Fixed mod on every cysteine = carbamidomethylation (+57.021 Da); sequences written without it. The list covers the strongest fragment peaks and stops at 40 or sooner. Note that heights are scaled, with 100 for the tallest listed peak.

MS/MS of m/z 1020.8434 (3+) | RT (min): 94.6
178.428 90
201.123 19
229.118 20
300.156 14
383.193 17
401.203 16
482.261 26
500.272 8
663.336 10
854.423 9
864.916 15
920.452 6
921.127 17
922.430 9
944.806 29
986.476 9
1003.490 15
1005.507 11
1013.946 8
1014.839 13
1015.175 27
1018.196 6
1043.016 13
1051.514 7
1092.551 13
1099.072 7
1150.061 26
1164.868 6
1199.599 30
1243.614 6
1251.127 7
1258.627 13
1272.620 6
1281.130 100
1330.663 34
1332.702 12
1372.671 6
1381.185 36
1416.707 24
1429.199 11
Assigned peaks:
- 201.123: a2
- 229.118: b2
- 300.156: b3
- 383.193: b4-H2O
- 401.203: b4
- 482.261: b5-H2O
- 500.272: b5
- 663.336: b6
- 864.916: y16(2+)
- 921.127: y25(3+)
- 922.430: y17(2+)
- 944.806: y26(3+)
- 986.476: y18(2+)
- 1005.507: b18(2+)
- 1014.839: p-H2O(3+)
- 1015.175: p-NH3(3+)
- 1043.016: y19(2+)
- 1051.514: y10
- 1092.551: y20(2+)
- 1150.061: y21(2+)
- 1199.599: y22(2+)
- 1272.620: y23-NH3(2+)
- 1281.130: y23(2+)
- 1330.663: y24(2+)
- 1332.702: b12
- 1381.185: y25(2+)
- 1416.707: y26(2+)
- 1429.199: b26(2+)
Proposed peptide: DLATVYVDVLKDSGRDYVSQFEGS(+27.99)ALGK
Probability: 55%
Other candidates: DLATVYVDVLKDSGRDYVS(+27.99)QFEGSALGK - 30%
Source protein: Apolipoprotein A-I (APOA1, P02647) | Protein positions: 37-64 | Protein's organism: Homo sapiens

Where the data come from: The specimen is from Homo sapiens. Synovial fluid from rheumatoid arthritis patients was subjected to immunoprecipitation with monoclonal anti-citrullinated protein antibodies (E4, L2, and the non-citrulline-binding mutant E4m) to identify captured proteins. Experimental condition: material: synovial fluid, immunoprecipitated; clinical group: rheumatoid arthritis. Proteins were proteolysed with trypsin. Instrument = Orbitrap Fusion Lumos; fragmentation = HCD.